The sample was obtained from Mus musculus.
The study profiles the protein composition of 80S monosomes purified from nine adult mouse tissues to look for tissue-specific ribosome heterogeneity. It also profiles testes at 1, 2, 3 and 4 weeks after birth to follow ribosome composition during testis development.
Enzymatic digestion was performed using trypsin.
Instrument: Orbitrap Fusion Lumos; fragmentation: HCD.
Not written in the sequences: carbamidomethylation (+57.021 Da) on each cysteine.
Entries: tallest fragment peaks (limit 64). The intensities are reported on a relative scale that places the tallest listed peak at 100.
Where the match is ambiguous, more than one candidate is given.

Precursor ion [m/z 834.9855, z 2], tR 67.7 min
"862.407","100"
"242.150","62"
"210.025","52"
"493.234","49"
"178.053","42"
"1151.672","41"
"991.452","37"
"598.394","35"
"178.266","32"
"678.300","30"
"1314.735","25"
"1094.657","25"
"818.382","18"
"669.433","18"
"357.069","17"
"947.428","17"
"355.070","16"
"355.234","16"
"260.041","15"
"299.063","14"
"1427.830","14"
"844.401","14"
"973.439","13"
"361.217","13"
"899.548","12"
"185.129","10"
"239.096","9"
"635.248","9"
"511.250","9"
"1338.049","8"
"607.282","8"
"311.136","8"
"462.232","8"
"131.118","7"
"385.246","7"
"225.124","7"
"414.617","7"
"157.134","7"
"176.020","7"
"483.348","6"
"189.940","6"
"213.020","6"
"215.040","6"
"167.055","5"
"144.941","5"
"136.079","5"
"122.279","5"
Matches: {"LQLYGPTNIAPIIQK": "probable, 90%"}
Modifications: none
Formula: C78H129N19O21
Protein: Copine-4 (Cpne4, Q8BLR2)
Position in protein: 405-419
Species: Mus musculus
Precursor neutral mass: 1667.956 Da
Order taken from the database: L1-Q2, P6-I9, P11-K15
Fragment assignments:
"862.407","100" = unassigned
"242.150","62" = b2
"210.025","52" = unassigned
"493.234","49" = unassigned
"178.053","42" = unassigned
"1151.672","41" = y11
"991.452","37" = unassigned
"598.394","35" = y5
"178.266","32" = unassigned
"678.300","30" = unassigned
"1314.735","25" = y12
"1094.657","25" = y10
"818.382","18" = unassigned
"669.433","18" = y6
"357.069","17" = unassigned
"947.428","17" = unassigned
"355.070","16" = unassigned
"355.234","16" = b3
"260.041","15" = unassigned
"299.063","14" = unassigned
"1427.830","14" = y13
"844.401","14" = unassigned
"973.439","13" = unassigned
"361.217","13" = unassigned
"899.548","12" = unassigned
"185.129","10" = unassigned
"239.096","9" = unassigned
"635.248","9" = unassigned
"511.250","9" = unassigned
"1338.049","8" = unassigned
"607.282","8" = unassigned
"311.136","8" = unassigned
"462.232","8" = int QLYG
"131.118","7" = unassigned
"385.246","7" = unassigned
"225.124","7" = b2-NH3
"414.617","7" = unassigned
"157.134","7" = unassigned
"176.020","7" = unassigned
"483.348","6" = unassigned
"189.940","6" = unassigned
"213.020","6" = unassigned
"215.040","6" = unassigned
"167.055","5" = unassigned
"144.941","5" = unassigned
"136.079","5" = Y immonium
"122.279","5" = unassigned